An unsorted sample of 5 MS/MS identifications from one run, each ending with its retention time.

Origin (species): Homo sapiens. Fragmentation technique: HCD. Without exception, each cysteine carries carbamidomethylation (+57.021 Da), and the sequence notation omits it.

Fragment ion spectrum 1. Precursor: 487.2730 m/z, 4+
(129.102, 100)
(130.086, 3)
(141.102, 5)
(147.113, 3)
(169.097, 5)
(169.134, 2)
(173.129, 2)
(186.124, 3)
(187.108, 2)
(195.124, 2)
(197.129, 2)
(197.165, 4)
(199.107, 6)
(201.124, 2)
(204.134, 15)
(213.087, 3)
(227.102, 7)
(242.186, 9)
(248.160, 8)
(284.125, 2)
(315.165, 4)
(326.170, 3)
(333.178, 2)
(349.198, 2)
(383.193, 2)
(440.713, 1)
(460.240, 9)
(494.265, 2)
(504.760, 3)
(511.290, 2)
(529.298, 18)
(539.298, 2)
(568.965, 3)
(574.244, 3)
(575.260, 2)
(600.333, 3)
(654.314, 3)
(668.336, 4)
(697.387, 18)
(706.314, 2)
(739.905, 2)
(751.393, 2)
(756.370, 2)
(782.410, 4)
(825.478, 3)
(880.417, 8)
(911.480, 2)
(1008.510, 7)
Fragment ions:
- y1-H2O, 129.102
- y1-NH3, 130.086
- y1, 147.113
- y2-H2O, 186.124
- y2-NH3, 187.108
- y2, 204.134
- b2, 242.186
- int PEG, 284.125
- y3-H2O, 315.165
- int PVE, 326.170
- y3, 333.178
- y7++, 349.198
- int PEGV, 383.193
- y5-H2O, 511.290
- y5, 529.298
- y16+++, 568.965
- y6, 600.333
- int PEGVRE, 668.336
- y7, 697.387
- y14++, 739.905
- y8, 825.478
Peptide: IKPEGVREPDKPAPVEGK (confidence 99%)
tR = 32.9 min

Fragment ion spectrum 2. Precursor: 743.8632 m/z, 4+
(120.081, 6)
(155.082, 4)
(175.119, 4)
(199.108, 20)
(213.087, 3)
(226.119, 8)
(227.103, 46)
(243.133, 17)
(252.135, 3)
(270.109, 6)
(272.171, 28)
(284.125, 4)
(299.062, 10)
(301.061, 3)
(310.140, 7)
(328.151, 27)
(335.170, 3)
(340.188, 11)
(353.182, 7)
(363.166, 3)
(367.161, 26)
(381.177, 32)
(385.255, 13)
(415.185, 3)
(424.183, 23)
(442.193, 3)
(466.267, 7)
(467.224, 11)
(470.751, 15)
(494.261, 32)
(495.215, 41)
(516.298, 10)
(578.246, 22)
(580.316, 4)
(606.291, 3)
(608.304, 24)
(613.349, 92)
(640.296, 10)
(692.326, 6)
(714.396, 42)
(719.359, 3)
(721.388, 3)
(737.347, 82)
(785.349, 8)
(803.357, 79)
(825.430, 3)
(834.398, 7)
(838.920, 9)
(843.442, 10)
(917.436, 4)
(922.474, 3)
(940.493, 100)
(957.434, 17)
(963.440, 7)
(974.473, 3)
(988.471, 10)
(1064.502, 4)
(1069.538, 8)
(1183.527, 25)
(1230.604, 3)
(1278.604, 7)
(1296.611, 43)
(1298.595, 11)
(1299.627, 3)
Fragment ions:
- int PG, 155.082
- y1, 175.119
- int TP, 199.108
- int PQ, 226.119
- int EP, 227.103
- int EL, 243.133
- int PGP, 252.135
- int PGD, 270.109
- y2, 272.171
- int GPE, 284.125
- int TEP-H2O, 310.140
- int TEP, 328.151
- int PEL, 340.188
- int PPGD, 367.161
- int PGPE, 381.177
- y3, 385.255
- int PSTE, 415.185
- int PPGDG, 424.183
- y8++, 470.751
- int PGPEL, 494.261
- y4, 516.298
- b5, 578.246
- int PQPGPE, 606.291
- y5, 613.349
- int PSTEPQ, 640.296
- y6, 714.396
- b7-H2O, 785.349
- b7, 803.357
- y7-H2O, 825.430
- y16++, 838.920
- y7, 843.442
- y8-H2O, 922.474
- y8, 940.493
- b9, 957.434
- y9, 1069.538
- b11, 1183.527
- b12-H2O, 1278.604
- b12, 1296.611
Peptide: YPSTEPQPGPELPPGDGALEPETPMLPR (confidence 99%)
tR = 48.0 min

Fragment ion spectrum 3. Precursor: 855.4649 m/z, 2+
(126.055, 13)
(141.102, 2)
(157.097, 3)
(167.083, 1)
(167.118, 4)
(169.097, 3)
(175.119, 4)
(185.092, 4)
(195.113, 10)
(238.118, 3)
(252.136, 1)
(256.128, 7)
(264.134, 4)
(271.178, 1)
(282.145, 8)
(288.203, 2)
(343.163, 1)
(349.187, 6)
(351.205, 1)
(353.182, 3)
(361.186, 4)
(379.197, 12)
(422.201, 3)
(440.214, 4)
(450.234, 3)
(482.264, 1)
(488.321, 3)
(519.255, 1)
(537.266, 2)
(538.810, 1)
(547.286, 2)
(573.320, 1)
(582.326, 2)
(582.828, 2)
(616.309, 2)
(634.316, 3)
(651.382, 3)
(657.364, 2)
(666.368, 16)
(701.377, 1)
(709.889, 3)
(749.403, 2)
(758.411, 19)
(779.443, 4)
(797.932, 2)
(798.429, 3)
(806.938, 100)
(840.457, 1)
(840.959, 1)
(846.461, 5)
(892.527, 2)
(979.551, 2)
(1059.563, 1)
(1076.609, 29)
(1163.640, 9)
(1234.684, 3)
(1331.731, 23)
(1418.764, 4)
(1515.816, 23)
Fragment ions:
- int PA-CO, 141.102
- int PS-CO, 157.097
- int PS-H2O, 167.083
- a2, 167.118
- int PA, 169.097
- y1, 175.119
- int PS, 185.092
- b2, 195.113
- int SPA-H2O, 238.118
- int SPA, 256.128
- int PPS-H2O, 264.134
- y2-NH3, 271.178
- int PPS, 282.145
- y2, 288.203
- int SPAS, 343.163
- a4, 351.205
- int PSPA, 353.182
- b4-H2O, 361.186
- b4, 379.197
- int PSPAS, 440.214
- int PPSPA, 450.234
- y4, 488.321
- int PPSPAS, 537.266
- y9++, 538.810
- b6, 547.286
- y10-H2O++, 573.320
- y10++, 582.326
- y10++ 13C, 582.828
- b7-H2O, 616.309
- b7, 634.316
- y5, 651.382
- y12-H2O++, 657.364
- y12++, 666.368
- y13-NH3++, 701.377
- y13++, 709.889
- y14-H2O++, 749.403
- y14++, 758.411
- y6, 779.443
- y15-H2O++, 797.932
- y15-NH3++, 798.429
- y15++, 806.938
- precursor-H2O++, 846.461
- y7, 892.527
- y8, 979.551
- y9, 1076.609
- y10, 1163.640
- y11, 1234.684
- y12, 1331.731
- y13, 1418.764
- y14, 1515.816
Peptide: PPPSPASPSIQYSILR (confidence 99%)
tR = 44.5 min

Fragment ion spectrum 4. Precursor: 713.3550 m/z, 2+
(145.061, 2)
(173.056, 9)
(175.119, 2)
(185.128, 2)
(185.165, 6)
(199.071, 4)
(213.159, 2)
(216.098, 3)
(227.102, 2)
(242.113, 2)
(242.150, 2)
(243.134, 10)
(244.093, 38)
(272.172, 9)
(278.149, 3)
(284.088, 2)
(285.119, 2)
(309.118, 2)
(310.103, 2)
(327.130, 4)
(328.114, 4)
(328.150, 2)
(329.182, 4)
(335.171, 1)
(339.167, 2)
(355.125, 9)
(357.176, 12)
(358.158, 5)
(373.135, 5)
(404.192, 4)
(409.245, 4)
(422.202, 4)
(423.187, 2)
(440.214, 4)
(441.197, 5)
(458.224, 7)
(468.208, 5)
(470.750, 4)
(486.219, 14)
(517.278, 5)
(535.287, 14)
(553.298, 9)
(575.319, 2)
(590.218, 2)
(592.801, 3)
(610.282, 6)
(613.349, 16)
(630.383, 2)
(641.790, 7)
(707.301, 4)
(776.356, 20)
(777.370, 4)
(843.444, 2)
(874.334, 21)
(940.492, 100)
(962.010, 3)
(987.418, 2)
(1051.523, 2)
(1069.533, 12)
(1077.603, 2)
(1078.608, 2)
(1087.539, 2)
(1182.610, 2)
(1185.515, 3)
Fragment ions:
- a2, 145.061
- b2, 173.056
- y1, 175.119
- int AL, 185.128
- a3, 216.098
- int EP, 227.102
- int GAL, 242.150
- int LE, 243.134
- b3, 244.093
- y2, 272.172
- int PET, 328.150
- a4, 329.182
- b4-H2O, 339.167
- b4, 357.176
- a5, 458.224
- b5-H2O, 468.208
- y8++, 470.750
- b5, 486.219
- y5, 613.349
- y7, 843.444
- y8, 940.492
- y9-H2O, 1051.523
- y9, 1069.533
- y10, 1182.610
Peptide: DGALEPETPMLPR (confidence 99%)
tR = 42.4 min

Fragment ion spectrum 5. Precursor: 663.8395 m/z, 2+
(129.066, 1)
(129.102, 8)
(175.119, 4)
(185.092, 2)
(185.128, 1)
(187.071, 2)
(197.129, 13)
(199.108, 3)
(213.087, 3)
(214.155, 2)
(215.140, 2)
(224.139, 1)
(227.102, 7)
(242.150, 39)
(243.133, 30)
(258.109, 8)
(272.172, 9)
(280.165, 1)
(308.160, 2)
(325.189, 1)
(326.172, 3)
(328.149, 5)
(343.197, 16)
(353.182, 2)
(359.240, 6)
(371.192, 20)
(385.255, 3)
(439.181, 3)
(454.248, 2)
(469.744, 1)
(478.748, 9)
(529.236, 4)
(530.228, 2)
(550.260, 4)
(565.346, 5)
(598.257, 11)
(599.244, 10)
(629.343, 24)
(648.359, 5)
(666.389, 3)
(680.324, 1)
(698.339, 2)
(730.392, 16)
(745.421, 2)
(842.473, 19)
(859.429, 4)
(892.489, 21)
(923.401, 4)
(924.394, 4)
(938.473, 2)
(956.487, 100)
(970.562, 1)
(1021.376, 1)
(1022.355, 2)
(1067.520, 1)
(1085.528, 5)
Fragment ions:
- b2, 129.066
- y1, 175.119
- int AL, 185.128
- int TP, 199.108
- a3, 214.155
- int LE-CO, 215.140
- b3-H2O, 224.139
- int EP, 227.102
- b3, 242.150
- int LE, 243.133
- y2, 272.172
- int PET, 328.149
- a4, 343.197
- b4-H2O, 353.182
- b4, 371.192
- y3, 385.255
- y8-H2O++, 469.744
- y8++, 478.748
- y5-CH4SO, 565.346
- y5, 629.343
- y6-CH4SO, 666.389
- b7-H2O, 680.324
- b7, 698.339
- y6, 730.392
- y7, 859.429
- y8-CH4SO, 892.489
- y8-H2O, 938.473
- y8, 956.487
- y9-H2O, 1067.520
- y9, 1085.528
Peptide: GALEPETPM[Oxidation]LPR (confidence 99%)
tR = 39.7 min